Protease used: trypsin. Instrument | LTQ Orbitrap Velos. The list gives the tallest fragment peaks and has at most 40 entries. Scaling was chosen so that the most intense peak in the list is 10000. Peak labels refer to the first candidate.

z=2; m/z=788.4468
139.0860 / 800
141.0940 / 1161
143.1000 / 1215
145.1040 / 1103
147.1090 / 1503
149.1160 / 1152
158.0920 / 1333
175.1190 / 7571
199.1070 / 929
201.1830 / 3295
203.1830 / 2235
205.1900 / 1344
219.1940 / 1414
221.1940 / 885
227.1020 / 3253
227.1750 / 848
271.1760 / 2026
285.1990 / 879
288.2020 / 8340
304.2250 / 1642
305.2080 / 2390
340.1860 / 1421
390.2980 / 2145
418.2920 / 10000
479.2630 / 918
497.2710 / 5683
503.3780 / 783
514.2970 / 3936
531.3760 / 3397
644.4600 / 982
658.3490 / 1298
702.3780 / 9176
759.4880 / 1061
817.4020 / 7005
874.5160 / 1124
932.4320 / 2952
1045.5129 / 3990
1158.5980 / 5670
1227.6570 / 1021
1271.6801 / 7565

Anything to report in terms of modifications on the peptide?
Yes, this peptide carries an iTRAQ 8-plex tag on the N-terminus.

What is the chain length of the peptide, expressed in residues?
Residue count: 11.

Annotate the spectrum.
158.0920 = y1-NH3; 175.1190 = y1; 199.1070 = int TP; 227.1020 = int PE; 227.1750 = int LL; 271.1760 = y2-NH3; 288.2020 = y2; 340.1860 = int PEL; 390.2980 = a1; 418.2920 = b1; 497.2710 = y4-NH3; 503.3780 = a2; 514.2970 = y4; 531.3760 = b2; 644.4600 = b3; 702.3780 = y6; 759.4880 = b4; 817.4020 = y7; 874.5160 = b5; 932.4320 = y8; 1045.5129 = y9; 1158.5980 = y10

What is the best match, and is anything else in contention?
(+304.21)-LLLDDSTPELR
Confidence in the match: high

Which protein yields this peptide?
Uncharacterized protein (PHATRDRAFT_44908, B7FW30), residues 787 to 797.

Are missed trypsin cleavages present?
Count: 0.

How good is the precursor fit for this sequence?
The m/z calculates to 788.4484, so the error is -2.0 ppm.

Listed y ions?
y1, y2, y4, y6, y7, y8, y9 and y10.